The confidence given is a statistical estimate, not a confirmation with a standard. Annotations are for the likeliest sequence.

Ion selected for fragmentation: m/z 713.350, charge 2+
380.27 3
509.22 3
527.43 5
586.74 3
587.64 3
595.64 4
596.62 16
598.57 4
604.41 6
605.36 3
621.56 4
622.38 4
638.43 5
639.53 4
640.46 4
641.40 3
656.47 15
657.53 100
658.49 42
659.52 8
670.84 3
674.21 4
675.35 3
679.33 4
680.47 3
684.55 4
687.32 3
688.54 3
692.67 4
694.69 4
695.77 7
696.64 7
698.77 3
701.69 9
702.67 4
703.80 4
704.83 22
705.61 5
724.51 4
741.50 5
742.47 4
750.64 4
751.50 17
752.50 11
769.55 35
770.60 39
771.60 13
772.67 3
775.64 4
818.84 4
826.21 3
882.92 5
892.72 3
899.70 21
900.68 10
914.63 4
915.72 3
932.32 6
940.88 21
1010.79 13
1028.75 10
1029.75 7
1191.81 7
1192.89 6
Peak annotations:
y6	657.53
y7	770.60
y8	899.70
y9	1028.75
y10	1191.81
y10^2+	596.62
b4	527.43
b5	656.47
b6	769.55
y9-18	1010.79
b3-18	380.27
b5-18	638.43
b6-18	751.50
a6	741.50
prec-18^2+	704.83
y6 13C	658.49
y7 13C	771.60
y8 13C	900.68
y9 13C	1029.75
y10 13C	1192.89
Top hit: FSYEEIPDNLAK
Chance of being right: 99%
PTMs: none | Share of listed intensity explained: 66% | Backbone bonds with an ion: 5 of 11 | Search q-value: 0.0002 | Order not shown by the fragments: F1-S2, P7-K12

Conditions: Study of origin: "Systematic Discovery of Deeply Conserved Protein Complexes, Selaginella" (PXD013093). Species of origin: Selaginella moellendorffii. Sample details: run type: fraction series; material: green tissue; extract: native protein extract, size exclusion chromatography; fraction: SEC fraction 23. Cleavage enzyme: trypsin. The instrument in this experiment was Orbitrap Fusion Lumos. Fragment m/z values are accurate only to about 0.5.